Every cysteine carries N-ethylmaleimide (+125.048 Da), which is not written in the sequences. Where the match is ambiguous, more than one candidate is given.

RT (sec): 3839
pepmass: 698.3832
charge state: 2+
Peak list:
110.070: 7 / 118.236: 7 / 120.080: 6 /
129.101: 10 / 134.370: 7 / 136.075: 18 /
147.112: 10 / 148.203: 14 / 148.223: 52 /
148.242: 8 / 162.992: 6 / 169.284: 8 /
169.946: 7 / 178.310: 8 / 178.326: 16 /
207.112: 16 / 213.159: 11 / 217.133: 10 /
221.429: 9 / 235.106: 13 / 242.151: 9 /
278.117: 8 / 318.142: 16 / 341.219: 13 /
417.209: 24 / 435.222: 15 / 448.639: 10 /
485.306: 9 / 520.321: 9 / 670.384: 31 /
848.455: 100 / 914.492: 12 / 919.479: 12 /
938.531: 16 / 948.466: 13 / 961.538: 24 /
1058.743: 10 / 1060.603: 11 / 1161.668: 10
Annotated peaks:
- y1 +K, 147.112
- y4 +PQL, 485.306
- y7 +PEH, 848.455
- y8 +I, 961.538
- y9 +V, 1060.603
- y10 +T, 1161.668
- b2 +SF, 235.106
- b4 +TV, 435.222
- y1-H2O, 129.101
- b3-H2O, 318.142
- b4-H2O, 417.209
- a2, 207.112
- int(VI), 213.159
- immonium H, 110.070
- immonium F, 120.080
Leading candidate: SFTVIPEHPQLK - near certain, 99%
Modified residues: none; Theoretical neutral mass: 1394.7558 Da; Precursor error: -2.8 ppm; Share of listed intensity explained: 47%; Cleavages seen: 6 of 11; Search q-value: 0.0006; Termini: one end was not made by the enzyme; Residues whose order the peaks leave open: S1-F2, P6-H8, P9-L11

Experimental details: The study covers Yarrowia lipolytica and Rhodotorula toruloides. Enzymatic digestion was performed using trypsin. The peptide ions were fragmented by HCD.